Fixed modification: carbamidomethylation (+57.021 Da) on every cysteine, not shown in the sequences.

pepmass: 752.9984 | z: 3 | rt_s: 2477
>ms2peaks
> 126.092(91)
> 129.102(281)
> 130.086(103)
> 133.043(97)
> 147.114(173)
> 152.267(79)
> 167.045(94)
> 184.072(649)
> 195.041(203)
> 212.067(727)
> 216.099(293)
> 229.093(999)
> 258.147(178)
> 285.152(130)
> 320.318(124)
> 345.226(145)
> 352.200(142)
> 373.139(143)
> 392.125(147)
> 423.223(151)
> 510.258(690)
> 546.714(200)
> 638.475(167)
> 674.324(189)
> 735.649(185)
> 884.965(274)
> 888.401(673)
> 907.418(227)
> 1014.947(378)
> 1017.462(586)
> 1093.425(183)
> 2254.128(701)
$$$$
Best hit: NNSQTIHCGDIETNYSFEK
Probability: 90%
Modified residues: only the fixed ones | Theoretical neutral mass: 2255.9753 Da | Precursor mass error: -0.9 ppm | Explained intensity: 61% | Source protein: Malate:quinone oxidoreductase (PF3D7_0616800, C6KT09) | Location: 117-135 | Residues the ladder does not order: S3-Q4, T5-I11, T13-Y15, F17-E18
Ions assigned:
147.114 y_1
423.223 y_3
510.258 y_4
888.401 y_7
1017.462 y_8
907.418 y_15++
1014.947 y_17++
229.093 b_2
129.102 y_1-H2O
130.086 y_1-NH3
258.147 y_2-H2O
212.067 b_2-NH3
216.099 int(SQ)
352.200 int(TIH)
133.043 immonium C(cam)

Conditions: The sample under study is from Plasmodium falciparum 3D7. Recorded for this sample: strain: 3D7; material: schizont-stage parasites (saponin-lysed infected erythrocytes); treatment: vehicle (DMSO); time: 11 hours labelling, 34 to 45 hours post-invasion; medium: RPMI 1640 with Albumax II; extract: YnMyr-labelled proteins, neutravidin enriched. The proteins underwent trypsin digestion. Acquired on Q Exactive.